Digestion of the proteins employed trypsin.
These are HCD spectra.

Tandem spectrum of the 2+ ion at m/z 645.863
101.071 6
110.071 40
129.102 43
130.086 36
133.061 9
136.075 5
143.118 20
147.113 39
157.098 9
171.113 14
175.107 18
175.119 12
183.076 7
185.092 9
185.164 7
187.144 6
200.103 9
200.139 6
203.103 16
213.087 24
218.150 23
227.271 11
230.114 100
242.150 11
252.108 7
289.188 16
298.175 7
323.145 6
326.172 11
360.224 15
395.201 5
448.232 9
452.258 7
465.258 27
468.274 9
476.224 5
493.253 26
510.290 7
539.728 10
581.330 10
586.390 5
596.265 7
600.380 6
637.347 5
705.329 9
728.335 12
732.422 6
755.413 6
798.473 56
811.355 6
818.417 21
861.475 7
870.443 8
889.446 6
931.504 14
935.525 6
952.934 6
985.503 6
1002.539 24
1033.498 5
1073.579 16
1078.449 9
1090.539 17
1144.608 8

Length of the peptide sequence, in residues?
It has 13 residues.

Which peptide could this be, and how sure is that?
{"GLANHPDLIAAAK": 0.99}

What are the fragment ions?
110.07 [imm. H] | 129.10 [y1-H2O] | 130.09 [y1-NH3] | 143.12 [a2] | 147.11 [y1] | 171.11 [b2] | 185.09 [int. PD-CO] | 200.14 [y2-H2O] | 213.09 [int. PD] | 218.15 [y2] | 242.15 [b3] | 252.11 [int. NH] | 289.19 [y3] | 323.15 [int. ANH] | 326.17 [int. PDL] | 360.22 [y4] | 465.26 [a5] | 468.27 [y9++] | 476.22 [b5-NH3] | 493.25 [b5] | 510.29 [int. PDLIA] | 581.33 [int. PDLIAA] | 586.39 [y6] | 637.35 [parent-NH3++] | 705.33 [b7] | 798.47 [y8] | 818.42 [b8] | 931.50 [b9] | 935.53 [y9] | 985.50 [b10-NH3] | 1002.54 [b10] | 1073.58 [b11] | 1144.61 [b12]